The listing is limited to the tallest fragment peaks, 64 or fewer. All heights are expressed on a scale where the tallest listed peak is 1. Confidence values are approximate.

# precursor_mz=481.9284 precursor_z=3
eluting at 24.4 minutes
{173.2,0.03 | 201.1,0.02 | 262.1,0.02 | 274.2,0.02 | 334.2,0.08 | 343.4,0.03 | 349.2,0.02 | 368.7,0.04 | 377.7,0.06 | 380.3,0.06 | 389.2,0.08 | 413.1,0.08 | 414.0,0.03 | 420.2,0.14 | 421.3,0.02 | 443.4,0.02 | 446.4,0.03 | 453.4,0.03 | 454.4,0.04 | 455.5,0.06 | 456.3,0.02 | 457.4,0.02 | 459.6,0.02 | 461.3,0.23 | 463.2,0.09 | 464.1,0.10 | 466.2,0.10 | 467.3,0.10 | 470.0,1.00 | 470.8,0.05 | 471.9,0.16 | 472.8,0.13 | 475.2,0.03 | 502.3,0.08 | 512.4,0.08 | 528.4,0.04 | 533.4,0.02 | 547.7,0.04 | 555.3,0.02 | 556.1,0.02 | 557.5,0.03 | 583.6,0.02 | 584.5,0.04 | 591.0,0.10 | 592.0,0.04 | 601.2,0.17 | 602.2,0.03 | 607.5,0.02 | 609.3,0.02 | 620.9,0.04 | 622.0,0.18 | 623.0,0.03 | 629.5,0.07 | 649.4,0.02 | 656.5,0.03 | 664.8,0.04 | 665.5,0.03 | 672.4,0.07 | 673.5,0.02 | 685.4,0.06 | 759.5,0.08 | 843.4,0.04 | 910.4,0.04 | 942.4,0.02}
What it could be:
- EKQD[Dehydrated]TTSAVLLEK	0.30
- EKQDTT[Dehydrated]SAVLLEK	0.30
- E[Dehydrated]KQDTTSAVLLEK	0.20
- EKQDT[Dehydrated]TSAVLLEK	0.05
The peaks do not settle the modification site.
Source protein: Bacterioferritin BfrA (bfr, P9WPQ9)
Protein positions: 110-122
Observed mass: 1442.763 Da
Ions assigned (top candidate): 380.3 is y7²⁺; 389.2 is y3; 413.1 is b8-H2O²⁺; 463.2 is b9-H2O²⁺ or b9-NH3²⁺; 466.2 is b4-NH3; 471.9 is b9²⁺; 502.3 is y4; 528.4 is b10²⁺; 672.4 is y6; 673.5 is y6 13C; 685.4 is b6; 759.5 is y7; 942.4 is b9

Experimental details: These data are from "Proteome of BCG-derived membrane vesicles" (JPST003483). Source species: Mycobacterium tuberculosis variant bovis BCG. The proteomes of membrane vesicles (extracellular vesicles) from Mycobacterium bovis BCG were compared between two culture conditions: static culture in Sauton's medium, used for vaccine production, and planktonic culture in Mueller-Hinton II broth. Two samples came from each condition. Proteolytic enzyme: trypsin. The mass spectrometer used for acquisition was LTQ Orbitrap Velos Pro. Expect fragment mass errors of up to 0.5 m/z.